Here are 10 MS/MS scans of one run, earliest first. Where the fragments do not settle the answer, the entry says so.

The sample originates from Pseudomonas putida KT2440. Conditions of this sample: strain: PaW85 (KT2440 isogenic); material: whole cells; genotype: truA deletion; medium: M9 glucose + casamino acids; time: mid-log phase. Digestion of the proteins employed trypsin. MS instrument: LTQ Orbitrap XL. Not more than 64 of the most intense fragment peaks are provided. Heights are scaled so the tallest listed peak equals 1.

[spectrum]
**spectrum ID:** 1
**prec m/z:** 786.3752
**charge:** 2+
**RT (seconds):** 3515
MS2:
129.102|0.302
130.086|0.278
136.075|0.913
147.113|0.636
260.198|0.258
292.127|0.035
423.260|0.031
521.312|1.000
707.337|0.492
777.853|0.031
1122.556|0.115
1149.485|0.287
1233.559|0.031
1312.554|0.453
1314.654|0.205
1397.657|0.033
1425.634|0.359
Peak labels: 147.113 y1 +K, 260.198 y2 +L, 423.260 y3 +Y, 1122.556 y9, 707.337 y11^2 +YQ, 1149.485 b10, 1312.554 b11 +Y, 1425.634 b12 +L, 129.102 y1-H2O, 130.086 y1-NH3, 777.853 precursor-NH3^2, 292.127 YQ internal, 136.075 Y immonium
Likeliest peptide: SAYQNNGREEYLK - strong, 90%
Modified residues: none | Matched intensity: 77% | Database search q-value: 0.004 | Protein match: Peptidase, M23/M37 family (PP_5057, Q88CX3) | Observed mass: 1570.736 Da | Order not shown by the fragments: S1-A2, Y3-Q4, N5-E10

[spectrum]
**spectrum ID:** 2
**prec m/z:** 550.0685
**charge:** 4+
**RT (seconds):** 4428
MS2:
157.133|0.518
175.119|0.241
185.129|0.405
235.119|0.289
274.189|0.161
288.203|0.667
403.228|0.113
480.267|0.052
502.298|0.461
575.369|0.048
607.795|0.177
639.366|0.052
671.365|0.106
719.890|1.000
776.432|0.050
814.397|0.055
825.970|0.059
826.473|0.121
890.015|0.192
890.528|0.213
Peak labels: 175.119 y1 +R, 403.228 y3 +VE, 502.298 y4 +V, 671.365 y12^2, 719.890 y13^2 +P, 480.267 y13^3, 776.432 y14^2 +I, 825.970 y15^2 +V, 890.015 y16^2 +K, 639.366 y17^3 +H, 185.129 b2 +LA, 157.133 a2, 235.119 PH internal, 575.369 PHKVI internal
Likeliest peptide: LAPHKVIPGNRPSNTLVVER - moderate, 75% or LAPHKVIPGNRPSNTIVVER - very weak, 25%
The I/L forms fit the peaks equally well.
Observed mass: 2196.245 Da

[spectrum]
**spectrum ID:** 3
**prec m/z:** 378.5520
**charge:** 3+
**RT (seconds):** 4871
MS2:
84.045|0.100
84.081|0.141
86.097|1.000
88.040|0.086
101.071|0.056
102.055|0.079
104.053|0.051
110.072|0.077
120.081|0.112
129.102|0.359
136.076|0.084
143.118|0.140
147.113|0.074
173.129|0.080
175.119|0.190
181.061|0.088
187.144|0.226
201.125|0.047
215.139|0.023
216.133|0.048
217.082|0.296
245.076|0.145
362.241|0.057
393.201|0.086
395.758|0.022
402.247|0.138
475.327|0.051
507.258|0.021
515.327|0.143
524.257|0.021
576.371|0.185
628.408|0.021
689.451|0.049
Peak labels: 147.113 y1 +K, 362.241 y3 +SK, 475.327 y4 +L, 576.371 y5 +T, 689.451 y6 +L, 395.758 y7^2 +T, 245.076 b2 +DE, 129.102 y1-H2O, 88.040 a1, 217.082 a2, 173.129 VT-CO internal, 187.144 TL-CO internal, 201.125 VT internal, 215.139 TL internal, 216.133 SK internal, 84.045 E-H2O immonium, 84.081 K-NH3 immonium, 86.097 L/I immonium, 102.055 E immonium
Likeliest peptide: DEVTLTLSKK - very strong, 99%
Modified residues: none | Matched intensity: 71% | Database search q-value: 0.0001 | Protein match: DNA-directed RNA polymerase subunit alpha (rpoA, Q88QL1) | Observed mass: 1132.634 Da | Order not shown by the fragments: D1-E2, S8-K9

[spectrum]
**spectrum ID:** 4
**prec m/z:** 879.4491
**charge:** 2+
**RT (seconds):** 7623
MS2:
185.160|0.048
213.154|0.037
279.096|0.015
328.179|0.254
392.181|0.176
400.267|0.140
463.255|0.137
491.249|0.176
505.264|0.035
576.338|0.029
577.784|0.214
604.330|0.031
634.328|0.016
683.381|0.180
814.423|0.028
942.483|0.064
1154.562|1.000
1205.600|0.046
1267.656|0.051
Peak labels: 400.267 y3 +KPR, 683.381 y6 +PAD, 814.423 y7 +M, 942.483 y8 +Q, 1154.562 y10 +PD, 577.784 y10^2, 1267.656 y11 +L, 634.328 y11^2, 491.249 b4, 604.330 b5 +L, 463.255 a4, 576.338 a5, 279.096 DY internal, 392.181 LDY internal, 505.264 LDYL internal
Likeliest peptide: VLDYLPDQMPADKPR - strong, 90%
Modified residues: none | Matched intensity: 86% | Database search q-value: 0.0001 | Protein match: Queuine tRNA-ribosyltransferase (tgt, Q88PL7) | Observed mass: 1756.884 Da | Order not shown by the fragments: V1-Y4, P6-D7, P10-D12, K13-R15

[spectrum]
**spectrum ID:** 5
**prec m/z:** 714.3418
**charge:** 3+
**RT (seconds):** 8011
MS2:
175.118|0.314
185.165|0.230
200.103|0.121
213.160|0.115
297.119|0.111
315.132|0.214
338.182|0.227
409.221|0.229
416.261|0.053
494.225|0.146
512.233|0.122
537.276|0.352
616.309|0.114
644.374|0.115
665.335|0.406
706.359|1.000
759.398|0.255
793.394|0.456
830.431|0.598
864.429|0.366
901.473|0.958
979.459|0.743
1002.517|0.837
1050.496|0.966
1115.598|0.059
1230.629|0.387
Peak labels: 175.118 y1 +R, 338.182 y2 +Y, 409.221 y3 +A, 537.276 y4 +Q, 665.335 y5 +Q, 793.394 y6 +Q, 864.429 y7 +A, 979.459 y8 +D, 1050.496 y9 +A, 213.160 b2 +VL, 616.309 b6, 185.165 a2, 200.103 AQ internal, 315.132 DAQ internal
Likeliest peptide: VLC[Carbamidomethyl]ATAMGSTVADAQQQAYR - very strong, 99%
Modified residues: carbamidomethylation on C3 | Matched intensity: 51% | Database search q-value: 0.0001 | Protein match: Phosphoribosylamine--glycine ligase (purD, Q88DK2) | Observed mass: 2140.004 Da | Order not shown by the fragments: V1-L2, C3-A6, M7-V11

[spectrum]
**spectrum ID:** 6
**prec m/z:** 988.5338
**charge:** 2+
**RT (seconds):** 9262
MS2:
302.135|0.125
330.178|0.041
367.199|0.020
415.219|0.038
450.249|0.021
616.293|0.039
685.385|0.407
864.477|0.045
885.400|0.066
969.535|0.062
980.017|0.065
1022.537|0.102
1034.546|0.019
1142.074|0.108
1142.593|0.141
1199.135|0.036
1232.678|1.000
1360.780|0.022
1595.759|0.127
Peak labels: 450.249 y3 +FQR, 864.477 y7, 1022.537 y9 +GT, 1232.678 y11 +PI, 1360.780 y12 +K, 302.135 b3 +TAE, 415.219 b4 +L, 616.293 b6 +NS, 980.017 precursor-NH3^2, 330.178 NSK internal
Likeliest peptide: TAELNSKPIGTGPFIFQR - strong, 90%
Modified residues: none | Matched intensity: 60% | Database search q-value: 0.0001 | Protein match: Dipeptide ABC transporter-periplasmic binding protein (dppA-I, Q88PG8) | Observed mass: 1975.053 Da | Order not shown by the fragments: T1-E3, N5-S6, P8-I9, G10-T11, G12-I15, F16-R18

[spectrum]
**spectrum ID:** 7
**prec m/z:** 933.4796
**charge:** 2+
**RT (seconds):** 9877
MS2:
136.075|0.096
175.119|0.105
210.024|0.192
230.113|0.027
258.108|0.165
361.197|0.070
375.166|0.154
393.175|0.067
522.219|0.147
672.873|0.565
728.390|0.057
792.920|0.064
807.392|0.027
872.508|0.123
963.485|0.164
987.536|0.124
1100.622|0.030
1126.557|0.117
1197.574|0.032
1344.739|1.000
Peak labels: 175.119 y1 +R, 361.197 y2 +W, 872.508 y7, 987.536 y8 +D, 1100.622 y9 +L, 1344.739 y11 +PF, 672.873 y11^2, 393.175 b3 +YTQ, 522.219 b4 +E, 728.390 y12-H2O^2, 375.166 b3-H2O, 230.113 TQ internal, 258.108 QE internal, 136.075 Y immonium
Likeliest peptide: YTQEPFLDNGKLVWR - very strong, 99%
Modified residues: none | Matched intensity: 82% | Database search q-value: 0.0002 | Protein match: Phosphogluconate dehydratase (edd, Q88P43) | Observed mass: 1864.945 Da | Order not shown by the fragments: Y1-Q3, P5-F6, N9-V13

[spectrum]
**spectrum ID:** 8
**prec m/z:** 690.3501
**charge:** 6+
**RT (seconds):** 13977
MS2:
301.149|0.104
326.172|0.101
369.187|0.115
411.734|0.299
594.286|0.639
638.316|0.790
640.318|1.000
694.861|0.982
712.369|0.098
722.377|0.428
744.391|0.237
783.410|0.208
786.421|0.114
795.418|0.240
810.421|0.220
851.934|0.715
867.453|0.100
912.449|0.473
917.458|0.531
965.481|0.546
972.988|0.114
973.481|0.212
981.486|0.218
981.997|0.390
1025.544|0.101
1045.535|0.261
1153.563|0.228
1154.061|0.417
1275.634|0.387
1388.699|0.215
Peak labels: 712.369 y7, 783.410 y8 +A, 912.449 y9 +E, 1025.544 y10 +I, 1275.634 y12 +SY, 638.316 y12^2, 1388.699 y13 +L, 694.861 y13^2, 744.391 y14^2 +V, 851.934 y16^2 +NT, 917.458 y17^2 +M, 981.486 y18^2 +Q, 1045.535 y19^2 +Q, 1153.563 y21^2 +DT, 640.318 b6, 369.187 b7^2 +P, 965.481 b9 +LD, 810.421 b16^2, 786.421 y15-NH3^2, 972.988 y18-NH3^2, 301.149 KDG internal, 326.172 PLD internal, 594.286 PGNPLD internal, 973.481 y18-NH3^2 13C, 981.997 y18^2 13C, 1154.061 y21^2 13C
Likeliest peptide: GWKPGNPLDPQTTVGALVDTQQMNTVLSYIEAGHKDGAK - strong, 90%
Modified residues: none | Matched intensity: 90% | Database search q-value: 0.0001 | Protein match: 4-guanidinobutyraldehyde dehydrogenase (kauB, Q88CA3) | Observed mass: 4136.057 Da | Order not shown by the fragments: G1-N6, L8-D9, P10-A16, L17-V18, D19-T20, N24-T25, S28-Y29, G33-K39

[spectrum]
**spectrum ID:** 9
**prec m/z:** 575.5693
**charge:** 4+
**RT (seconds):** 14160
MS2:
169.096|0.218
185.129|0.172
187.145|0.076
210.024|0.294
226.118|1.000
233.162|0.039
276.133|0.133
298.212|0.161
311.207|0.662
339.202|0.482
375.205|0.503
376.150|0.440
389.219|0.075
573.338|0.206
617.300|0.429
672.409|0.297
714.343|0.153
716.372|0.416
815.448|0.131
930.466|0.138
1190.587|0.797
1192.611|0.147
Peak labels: 375.205 y3 +PMK, 617.300 y5 +NQ, 716.372 y6 +V, 815.448 y7 +V, 930.466 y8 +D, 1190.587 y10 +PY, 185.129 b2 +AL, 298.212 b3 +L, 573.338 b5 +FQ, 672.409 b6 +V, 169.096 PA internal, 226.118 QP internal, 276.133 FQ internal, 339.202 PAGL internal, 376.150 PYD internal, 389.219 LFQ internal
Likeliest peptide: ALLFQVVPAGLPYDVVNQPMK - very strong, 99%
Modified residues: none | Matched intensity: 80% | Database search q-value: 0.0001 | Protein match: DNA-directed RNA polymerase subunit beta' (rpoC, Q88QP1) | Observed mass: 2298.248 Da | Order not shown by the fragments: A1-L2, F4-Q5, V7-L11, P12-Y13, N17-Q18, P19-K21

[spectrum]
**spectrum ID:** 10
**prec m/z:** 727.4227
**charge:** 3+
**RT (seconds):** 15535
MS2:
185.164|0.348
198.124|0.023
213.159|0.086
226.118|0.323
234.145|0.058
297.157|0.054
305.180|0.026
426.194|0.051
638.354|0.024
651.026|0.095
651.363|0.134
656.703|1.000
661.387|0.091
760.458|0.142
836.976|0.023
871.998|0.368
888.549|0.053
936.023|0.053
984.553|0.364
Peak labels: 234.145 y2 +SK, 305.180 y3 +A, 661.387 y7, 760.458 y8 +V, 888.549 y9 +K, 871.998 y17^2, 936.023 y18^2 +Q, 984.553 y19^2 +P, 656.703 y19^3, 213.159 b2 +IV, 638.354 b6, 185.164 a2, 198.124 PQ-CO internal, 226.118 PQ internal, 297.157 PQA internal
Likeliest peptide: IVPQAELVEEALKVAATIASK - strong, 90%
Modified residues: none | Matched intensity: 91% | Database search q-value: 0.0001 | Protein match: enoyl-CoA hydratase (PP_2217, Q88KS2) | Observed mass: 2179.246 Da | Order not shown by the fragments: I1-V2, A5-E6, L7-L12, A15-I18, S20-K21